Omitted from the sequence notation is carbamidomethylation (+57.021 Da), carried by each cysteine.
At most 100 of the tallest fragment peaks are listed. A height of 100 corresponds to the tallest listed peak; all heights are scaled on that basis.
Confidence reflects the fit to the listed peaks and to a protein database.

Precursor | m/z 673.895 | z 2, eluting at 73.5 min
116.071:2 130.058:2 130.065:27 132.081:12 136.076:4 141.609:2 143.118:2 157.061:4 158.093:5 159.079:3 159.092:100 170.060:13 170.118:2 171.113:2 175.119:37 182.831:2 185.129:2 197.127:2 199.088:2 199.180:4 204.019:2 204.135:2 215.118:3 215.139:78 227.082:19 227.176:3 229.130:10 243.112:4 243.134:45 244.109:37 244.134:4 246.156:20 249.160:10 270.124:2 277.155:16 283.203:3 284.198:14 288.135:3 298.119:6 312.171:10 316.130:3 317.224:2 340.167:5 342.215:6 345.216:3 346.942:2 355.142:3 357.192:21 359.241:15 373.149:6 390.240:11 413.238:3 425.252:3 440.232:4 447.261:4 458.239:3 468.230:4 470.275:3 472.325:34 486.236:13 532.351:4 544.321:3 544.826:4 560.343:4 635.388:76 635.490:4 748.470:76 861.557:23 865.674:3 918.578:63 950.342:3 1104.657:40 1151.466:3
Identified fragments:
  175.119 y1 +R
  246.156 y2 +A
  359.241 y3 +L
  472.325 y4 +L
  635.388 y5 +Y
  748.470 y6 +L
  861.557 y7 +L
  918.578 y8 +G
  1104.657 y9 +W
  243.134 b2 +IE
  486.236 b4 +WG
  158.093 y1-NH3
  229.130 y2-NH3
  342.215 y3-NH3
  544.321 y9-NH3 2+
  468.230 b4-H2O
  215.139 a2
  458.239 a4
  143.118 internal-GL-CO
  171.113 internal-GL
  185.129 internal-LA
  199.180 internal-LL-CO
  227.176 internal-LL
  244.109 internal-WG
  249.160 internal-LY-CO
  277.155 internal-LY
  284.198 internal-GLL
  288.135 internal-EW-CO
  298.119 internal-EW-H2O
  316.130 internal-EW
  355.142 internal-EWG-H2O
  357.192 internal-WGL
  373.149 internal-EWG
  390.240 internal-LLY
  447.261 internal-GLLY
  470.275 internal-WGLL
  136.076 immonium Y
  159.092 immonium W
Proposed sequence: IEWGLLYLLAR
Est. probability: 0.99
Modified residues: none; Molecular formula: C66H103N15O15; Theoretical neutral mass: 1345.7758 Da; Bonds covered: 9 of 10; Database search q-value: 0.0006; Order taken from the database: I1-E2

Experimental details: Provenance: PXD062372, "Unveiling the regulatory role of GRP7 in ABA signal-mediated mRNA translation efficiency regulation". The sample was sourced from Arabidopsis thaliana. Anti-FLAG immunoprecipitation from three-day-old seedlings; elution in SDS buffer, Coomassie gel, in-gel DTT reduction, iodoacetamide alkylation, trypsin digestion, acetonitrile peptide extraction; nanoLC-MS/MS on Q Exactive. The sample: material: seedlings, 3 days old; strain: Col-0; genotype: wild type (no FLAG tag); extract: anti-FLAG immunoprecipitate; method: in-gel digest, nanoLC-MS/MS Q Exactive. Digestion of the proteins employed trypsin. Fragmentation was done with HCD.